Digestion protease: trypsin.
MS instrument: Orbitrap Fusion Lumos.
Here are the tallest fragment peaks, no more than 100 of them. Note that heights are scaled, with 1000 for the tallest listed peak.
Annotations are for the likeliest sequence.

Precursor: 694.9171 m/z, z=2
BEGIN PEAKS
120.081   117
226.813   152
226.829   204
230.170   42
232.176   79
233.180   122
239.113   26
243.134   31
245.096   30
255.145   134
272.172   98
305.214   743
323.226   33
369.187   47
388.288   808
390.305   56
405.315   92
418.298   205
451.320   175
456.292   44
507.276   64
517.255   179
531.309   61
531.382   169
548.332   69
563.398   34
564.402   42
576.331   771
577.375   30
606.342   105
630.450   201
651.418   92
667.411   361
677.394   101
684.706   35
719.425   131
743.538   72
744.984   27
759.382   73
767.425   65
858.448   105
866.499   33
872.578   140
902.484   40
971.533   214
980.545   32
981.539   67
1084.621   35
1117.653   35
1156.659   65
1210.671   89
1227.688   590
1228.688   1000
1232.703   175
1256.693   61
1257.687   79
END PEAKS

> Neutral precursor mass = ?
The neutral mass is 1387.820 Da, from (m/z − 1.00728) × 2.

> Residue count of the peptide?
Residue count: 9.

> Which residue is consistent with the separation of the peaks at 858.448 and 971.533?
With a residue mass of 113.084, leucine or isoleucine (L/I) matches the gap of 113.085.

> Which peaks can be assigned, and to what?
272.172 y2; 517.255 y4; 759.382 y6; 858.448 y7; 971.533 y8; 418.298 b1; 531.382 b2; 630.450 b3; 743.538 b4; 872.578 b5; 1117.653 b7; 255.145 y2-NH3; 369.187 y3-NH3; 390.305 a1; 305.214 intact tag

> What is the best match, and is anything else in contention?
(+304.21)-LIVIEMNPR
Confidence in the match: 99%